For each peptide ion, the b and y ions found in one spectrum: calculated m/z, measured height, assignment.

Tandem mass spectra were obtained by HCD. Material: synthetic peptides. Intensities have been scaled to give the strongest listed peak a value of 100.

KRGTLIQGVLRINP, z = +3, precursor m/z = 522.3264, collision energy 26
1) 768.473:100 y(7)
2) 725.454:71 b(13)^2
3) 612.377:47 y(11)^2
4) 612.383:47 y(5)
5) 399.253:42 b(7)^2
6) 669.441:39 b(6)
7) 335.224:39 b(6)^2
8) 116.071:36 y(1)
9) 896.531:33 y(8)
10) 477.298:24 b(9)^2
11) 556.357:19 b(5)
12) 668.433:16 b(12)^2
13) 427.764:16 b(8)^2
14) 711.451:15 y(6)
15) 448.769:13 y(8)^2
16) 499.299:10 y(4)
17) 611.891:8 b(11)^2
18) 230.114:7 y(2)
19) 797.499:6 b(7)
20) 854.521:5 b(8)
21) 443.272:5 b(4)
22) 533.840:4 b(10)^2
23) 278.682:4 b(5)^2
24) 505.311:4 y(9)^2
25) 356.229:4 y(6)^2
26) 343.198:2 y(3)

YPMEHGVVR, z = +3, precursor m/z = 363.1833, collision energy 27
1) 462.740:100 y(8)^2
2) 414.213:49 y(7)^2
3) 430.277:46 y(4)
4) 696.379:45 y(6)
5) 567.336:40 y(5)
6) 284.172:34 y(5)^2
7) 827.419:25 y(7)
8) 175.119:11 y(1)
9) 358.147:11 b(6)^2
10) 348.693:10 y(6)^2
11) 274.187:8 y(2)
12) 373.256:6 y(3)
13) 261.123:2 b(2)
14) 521.206:1 b(4)
15) 329.636:1 b(5)^2

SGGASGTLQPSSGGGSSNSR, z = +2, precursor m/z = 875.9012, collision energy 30
1) 992.439:100 y(11)
2) 1120.498:18 y(12)
3) 759.363:8 b(9)
4) 1233.582:8 y(13)
5) 721.322:6 y(8)
6) 631.305:5 b(8)
7) 808.354:4 y(9)
8) 895.386:4 y(10)
9) 202.082:4 b(3)
10) 273.119:4 b(4)
11) 518.221:4 b(7)
12) 1391.651:3 y(15)
13) 360.151:3 b(5)
14) 463.226:2 y(4)
15) 1334.630:2 y(14)
16) 417.173:2 b(6)
17) 550.258:2 y(5)
18) 496.723:1 y(11)^2
19) 664.301:1 y(7)
20) 262.151:1 y(2)
21) 1478.683:1 y(16)
22) 175.119:1 y(1)
23) 376.194:1 y(3)

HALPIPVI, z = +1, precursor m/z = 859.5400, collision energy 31
1) 328.223:100 y(3)
2) 322.187:72 b(3)
3) 532.324:65 b(5)
4) 209.103:64 b(2)
5) 538.360:23 y(5)
6) 419.240:23 b(4)
7) 651.444:11 y(6)
8) 728.445:10 b(7)

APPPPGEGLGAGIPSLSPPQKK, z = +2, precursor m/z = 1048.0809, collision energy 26
1) 964.036:100 y(20)^2
2) 1012.562:22 y(21)^2
3) 915.510:11 y(19)^2
4) 597.372:10 y(5)
5) 981.573:10 y(9)
6) 1927.065:9 y(20)
7) 169.097:7 b(2)
8) 1830.012:6 y(19)
9) 266.150:5 b(3)
10) 1114.589:5 b(13)
11) 1732.959:4 y(18)
12) 1498.790:4 b(17)
13) 1449.842:3 y(15)
14) 1279.737:3 y(13)
15) 866.983:2 y(18)^2
16) 684.404:2 y(6)
17) 646.320:2 b(7)
18) 363.203:2 b(4)
19) 1151.678:1 y(11)
20) 944.484:1 b(11)
21) 816.425:1 b(9)
22) 1411.758:1 b(16)
23) 500.319:1 y(4)
24) 1392.821:1 y(14)
25) 275.208:1 y(2)
26) 873.446:1 b(10)
27) 797.488:1 y(7)
28) 1635.906:1 y(17)
29) 517.277:1 b(6)
30) 1298.674:1 b(15)

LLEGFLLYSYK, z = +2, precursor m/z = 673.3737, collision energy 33
1) 673.392:100 b(6)
2) 227.175:24 b(2)
3) 147.113:22 y(1)
4) 1119.572:15 y(9)
5) 560.271:11 y(4)
6) 397.208:9 y(3)
7) 990.529:9 y(8)
8) 786.440:5 y(6)
9) 310.176:4 y(2)
10) 1232.656:3 y(10)
11) 356.218:2 b(3)
12) 933.508:2 y(7)
13) 413.239:1 b(4)
14) 616.832:1 y(10)^2

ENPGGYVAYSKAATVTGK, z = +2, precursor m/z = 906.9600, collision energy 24
1) 785.417:100 y(16)^2
2) 1096.600:16 y(11)
3) 1195.668:9 y(12)
4) 1025.563:8 y(10)
5) 305.182:7 y(3)
6) 842.439:7 y(17)^2
7) 862.499:6 y(9)
8) 618.252:6 b(6)
9) 717.320:6 b(7)
10) 788.357:4 b(8)
11) 647.372:4 y(7)
12) 244.093:3 b(2)
13) 204.134:3 y(2)
14) 505.298:3 y(5)
15) 708.380:3 y(14)^2
16) 951.421:3 b(9)
17) 404.250:2 y(4)
18) 1569.827:2 y(16)
19) 576.335:2 y(6)
20) 1415.753:2 y(14)
21) 1358.731:2 y(13)
22) 775.467:2 y(8)
23) 455.188:1 b(5)
24) 1472.774:1 y(15)
25) 833.907:1 b(17)^2
26) 1508.738:1 b(15)
27) 679.869:1 y(13)^2
28) 1409.670:1 b(14)
29) 1308.622:1 b(13)
30) 805.396:1 b(16)^2
31) 398.167:1 b(4)
32) 1038.453:1 b(10)
33) 1237.585:1 b(12)
34) 1166.548:1 b(11)
35) 1609.786:1 b(16)
36) 736.891:1 y(15)^2
37) 705.338:1 b(14)^2
38) 147.113:1 y(1)